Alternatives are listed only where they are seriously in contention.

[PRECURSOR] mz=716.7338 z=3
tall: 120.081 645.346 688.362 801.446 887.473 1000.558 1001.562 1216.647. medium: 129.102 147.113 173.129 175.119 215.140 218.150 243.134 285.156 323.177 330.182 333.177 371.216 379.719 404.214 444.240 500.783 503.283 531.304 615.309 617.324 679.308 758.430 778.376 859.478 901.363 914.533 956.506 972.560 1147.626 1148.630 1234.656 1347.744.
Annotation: 147.113 (y1 +K), 218.150 (y2 +A), 333.177 (y3 +D), 404.214 (y4 +A), 503.283 (y5 +V), 617.324 (y6 +N), 688.362 (y7 +A), 801.446 (y8 +L), 914.533 (y9 +L), 1001.562 (y10 +S), 1148.630 (y11 +F), 531.304 (b4), 645.346 (b5 +N), 323.177 (b5 2+), 758.430 (b6 +L), 379.719 (b6 2+), 887.473 (b7 +E), 444.240 (b7 2+), 1000.558 (b8 +L), 500.783 (b8 2+), 1147.626 (b9 +F), 1234.656 (b10 +S), 1347.744 (b11 +L), 129.102 (y1-H2O), 1216.647 (b10-H2O), 859.478 (a7), 972.560 (a8), 215.140 (internal LE-CO), 243.134 (internal LE), 285.156 (internal ANV), 120.081 (immonium F)
Rank 1: RFINNLELFSLLANVADAK
Est. probability: 0.99
Not ruled out: -
Error: +2.6 ppm; Cleavages seen: 15 of 18; Protein: Homocysteine synthase (GQ588_12630, A0A857DKU1); Protein's organism: Dehalobacter restrictus; Precursor neutral mass: 2147.180 Da; Order taken from the database: R1-N4

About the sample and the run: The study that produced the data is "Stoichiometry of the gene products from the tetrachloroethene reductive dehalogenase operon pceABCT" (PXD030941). Sample source (organism): Dehalobacter restrictus. The digesting enzyme was trypsin. Instrument used: Orbitrap Exploris 480. Fragmentation used: HCD.